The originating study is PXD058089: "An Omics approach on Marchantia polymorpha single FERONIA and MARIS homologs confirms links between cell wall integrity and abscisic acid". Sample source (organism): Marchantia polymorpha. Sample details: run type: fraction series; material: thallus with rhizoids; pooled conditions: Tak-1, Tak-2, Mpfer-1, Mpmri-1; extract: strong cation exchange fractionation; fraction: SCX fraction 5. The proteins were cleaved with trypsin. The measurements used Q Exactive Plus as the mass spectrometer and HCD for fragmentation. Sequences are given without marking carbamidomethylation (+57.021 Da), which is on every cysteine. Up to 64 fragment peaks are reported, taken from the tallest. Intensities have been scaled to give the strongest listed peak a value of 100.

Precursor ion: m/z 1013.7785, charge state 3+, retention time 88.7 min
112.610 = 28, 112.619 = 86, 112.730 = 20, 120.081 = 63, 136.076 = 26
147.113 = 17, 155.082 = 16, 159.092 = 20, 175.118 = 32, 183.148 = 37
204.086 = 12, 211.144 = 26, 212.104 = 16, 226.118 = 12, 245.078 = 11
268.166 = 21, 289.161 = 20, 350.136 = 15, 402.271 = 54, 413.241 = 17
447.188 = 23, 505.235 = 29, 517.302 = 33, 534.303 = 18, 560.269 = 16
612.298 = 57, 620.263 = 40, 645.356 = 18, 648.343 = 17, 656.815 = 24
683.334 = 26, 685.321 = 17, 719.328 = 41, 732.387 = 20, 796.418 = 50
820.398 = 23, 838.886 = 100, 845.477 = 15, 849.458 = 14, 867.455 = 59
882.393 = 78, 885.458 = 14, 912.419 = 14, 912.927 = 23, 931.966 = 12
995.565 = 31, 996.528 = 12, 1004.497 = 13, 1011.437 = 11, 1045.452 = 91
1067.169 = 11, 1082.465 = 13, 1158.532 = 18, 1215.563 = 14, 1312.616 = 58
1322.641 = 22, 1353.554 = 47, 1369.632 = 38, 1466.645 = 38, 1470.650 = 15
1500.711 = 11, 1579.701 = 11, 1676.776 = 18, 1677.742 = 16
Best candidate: GMGLSM[+15.9949]GTM[+15.9949]IAGWDETGPGLYYVDSEGGR
Est. probability: 40%
Lower-ranked matches: GM[+15.9949]GLSM[+15.9949]GTMIAGWDETGPGLYYVDSEGGR 25%; GM[+15.9949]GLSMGTM[+15.9949]IAGWDETGPGLYYVDSEGGR 20%
Same sequence; the site is what is uncertain.
From protein: Proteasome subunit beta (AXG93_4542s1530, A0A176W2G2) | Neutral mass: 3038.314 Da
Fragment ions for the first candidate: y1 (175.118), y3 (289.161), y5 (505.235), y6 (620.263), y7 (719.328), y8 (882.393), y9 (1045.452), y10 (1158.532), y11 (1215.563), y12 (1312.616), y12^2+ (656.815), y13 (1369.632), y13^2+ (685.321), b10 (1011.437), b11 (1082.465), int(GPG) (212.104), int(PGL) (268.166), Y immonium (136.076), W immonium (159.092)